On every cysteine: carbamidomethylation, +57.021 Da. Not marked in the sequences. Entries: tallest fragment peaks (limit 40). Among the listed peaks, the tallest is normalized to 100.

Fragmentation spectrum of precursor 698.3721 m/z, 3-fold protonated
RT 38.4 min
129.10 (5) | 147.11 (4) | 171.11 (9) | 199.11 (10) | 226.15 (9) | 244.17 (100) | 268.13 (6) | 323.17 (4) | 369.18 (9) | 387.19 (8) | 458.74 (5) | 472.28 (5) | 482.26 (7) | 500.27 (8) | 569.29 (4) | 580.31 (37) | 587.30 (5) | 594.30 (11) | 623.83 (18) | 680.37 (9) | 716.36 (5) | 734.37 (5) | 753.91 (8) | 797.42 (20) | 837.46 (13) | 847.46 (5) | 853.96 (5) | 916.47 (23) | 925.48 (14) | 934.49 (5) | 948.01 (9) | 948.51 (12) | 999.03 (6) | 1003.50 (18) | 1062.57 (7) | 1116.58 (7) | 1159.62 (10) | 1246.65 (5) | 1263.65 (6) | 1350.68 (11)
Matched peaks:
244.17 → y2
580.31 → y10²⁺
797.42 → y14²⁺
623.83 → y11²⁺
925.48 → b17²⁺
837.46 → y7
948.51 → y17²⁺+i
594.30 → internal-PPRQD
199.11 → b2
1159.62 → y10
369.18 → b4-H2O
171.11 → a2
948.01 → y17²⁺
226.15 → y2-H2O
680.37 → y12²⁺
753.91 → y13²⁺
387.19 → b4
500.27 → b5
482.26 → b5-H2O
1062.57 → y9
268.13 → b3-H2O
934.49 → b9
587.30 → b6
853.96 → y15²⁺
734.37 → b7
472.28 → a5
1246.65 → y11
129.10 → y1-H2O
847.46 → b8
716.36 → b7-H2O
323.17 → internal-PPQ
569.29 → b6-H2O
147.11 → y1
Proposed peptide: PTSTLSFISPPQPPRQDPK
Posterior probability: 0.99
Other candidates: none found
PTMs: none
Molecular formula: C94H149N25O29
Calculated monoisotopic mass: 2092.0953 Da
Matched intensity: 84%
Backbone bonds with an ion: 11 of 18
Neutral mass: 2092.094 Da
Order not fixed by the main ion series: P1-T2, S3-T4, P11-Q12, P13-D17

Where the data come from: Experimental condition: run type: standard. These are HCD spectra. Source: synthetic peptides.